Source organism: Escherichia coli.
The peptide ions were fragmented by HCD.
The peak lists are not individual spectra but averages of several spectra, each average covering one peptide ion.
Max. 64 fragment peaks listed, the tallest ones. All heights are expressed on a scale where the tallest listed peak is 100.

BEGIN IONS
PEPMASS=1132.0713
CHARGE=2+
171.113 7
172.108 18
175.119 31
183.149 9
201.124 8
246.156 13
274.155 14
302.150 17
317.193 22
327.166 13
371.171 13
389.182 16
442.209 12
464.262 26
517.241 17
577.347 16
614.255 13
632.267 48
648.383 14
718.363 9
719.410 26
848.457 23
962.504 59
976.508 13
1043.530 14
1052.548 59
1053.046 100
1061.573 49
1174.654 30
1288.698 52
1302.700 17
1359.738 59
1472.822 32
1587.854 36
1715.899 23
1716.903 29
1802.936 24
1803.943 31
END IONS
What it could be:
- GTPGFSGADLAN(deam)LVNEAALFAAR 99%
Intensity explained: 53% | Cleavages seen: 14 of 22 | Protein match: ATP-dependent zinc metalloprotease FtsH (ftsH, P0AAI3) | Organism: Escherichia coli | Order taken from the database: G1-T2, P3-F5, G7-N12
Assignments: 1053.046: y21^2; 962.504: y9; 1061.573: y10; 1803.943: y18; 175.119: y1; 1174.654: y11; 1716.903: y17; 464.262: y4; 719.410: y7; 848.457: y8; 317.193: y3; 302.150: int PGF; 517.241: int PGFSGA; 577.347: y5; 389.182: int PGFS; 648.383: y6; 246.156: y2; 442.209: b5-H2O